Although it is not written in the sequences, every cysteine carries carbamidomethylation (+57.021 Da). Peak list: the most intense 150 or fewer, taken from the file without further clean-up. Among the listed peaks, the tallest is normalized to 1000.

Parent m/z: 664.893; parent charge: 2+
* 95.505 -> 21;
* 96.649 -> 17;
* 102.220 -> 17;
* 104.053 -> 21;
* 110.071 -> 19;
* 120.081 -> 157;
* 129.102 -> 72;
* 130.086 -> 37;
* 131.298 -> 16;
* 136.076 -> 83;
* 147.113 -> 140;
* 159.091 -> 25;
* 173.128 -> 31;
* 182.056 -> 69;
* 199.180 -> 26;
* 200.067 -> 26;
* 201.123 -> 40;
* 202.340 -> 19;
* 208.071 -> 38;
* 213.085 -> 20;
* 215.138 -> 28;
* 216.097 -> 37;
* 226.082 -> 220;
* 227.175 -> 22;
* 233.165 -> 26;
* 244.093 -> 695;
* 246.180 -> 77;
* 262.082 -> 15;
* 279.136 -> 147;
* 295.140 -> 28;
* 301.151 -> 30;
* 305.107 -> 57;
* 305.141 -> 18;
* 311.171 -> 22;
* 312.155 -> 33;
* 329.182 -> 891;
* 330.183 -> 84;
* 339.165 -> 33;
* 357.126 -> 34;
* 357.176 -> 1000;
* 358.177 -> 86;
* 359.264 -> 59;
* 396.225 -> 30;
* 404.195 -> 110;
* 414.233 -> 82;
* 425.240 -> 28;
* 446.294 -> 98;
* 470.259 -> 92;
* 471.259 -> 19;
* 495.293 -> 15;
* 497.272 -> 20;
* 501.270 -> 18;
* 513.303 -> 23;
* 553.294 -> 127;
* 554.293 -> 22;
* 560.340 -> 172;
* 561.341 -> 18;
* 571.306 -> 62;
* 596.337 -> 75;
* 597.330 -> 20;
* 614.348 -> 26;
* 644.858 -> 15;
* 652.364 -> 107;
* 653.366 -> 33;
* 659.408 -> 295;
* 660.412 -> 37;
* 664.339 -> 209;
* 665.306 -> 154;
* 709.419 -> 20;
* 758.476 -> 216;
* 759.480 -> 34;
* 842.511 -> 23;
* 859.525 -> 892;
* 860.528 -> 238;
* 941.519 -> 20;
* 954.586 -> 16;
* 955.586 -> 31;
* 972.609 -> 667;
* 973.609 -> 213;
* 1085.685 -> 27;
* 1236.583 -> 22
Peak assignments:
mz,ion
129.102,y1-H2O
130.086,y1-NH3
147.113,y1
173.128,internal TV-CO
199.180,internal II-CO
201.123,internal TV
215.138,internal IT
216.097,a2
226.082,b2-H2O
227.175,internal II
244.093,b2
246.180,y2
301.151,internal VNS
329.182,a3
330.183,a3 13C
339.165,b3-H2O
357.176,b3
358.177,b3 13C
359.264,y3
414.233,internal TVVN
446.294,y4
470.259,b4
471.259,b4 13C
553.294,b5-H2O
554.293,b5-H2O 13C
560.340,y5
561.341,y5 13C
571.306,b5
652.364,b6-H2O
653.366,b6-H2O 13C
659.408,y6
660.412,y6 13C
758.476,y7
759.480,y7 13C
859.525,y8
860.528,y8 13C
954.586,y9-H2O
955.586,y9-NH3
972.609,y9
973.609,y9 13C
1085.685,y10
Best candidate: (fo)-TNIITVVNSLVK
Assignment confidence: high, 85%
Calculated monoisotopic mass: 1327.7711 Da | Matched intensity: 80% | Cleavages seen: 10 of 11 | Organism: Psylliodes chrysocephalus

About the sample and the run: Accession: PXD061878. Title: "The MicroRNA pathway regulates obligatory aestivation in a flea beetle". Organism of origin: Psylliodes chrysocephalus. Sample conditions: material: whole body, adult females (pool of 4). The protease here was trypsin. The peptide ions were fragmented by HCD; the mass spectrometer was Q Exactive.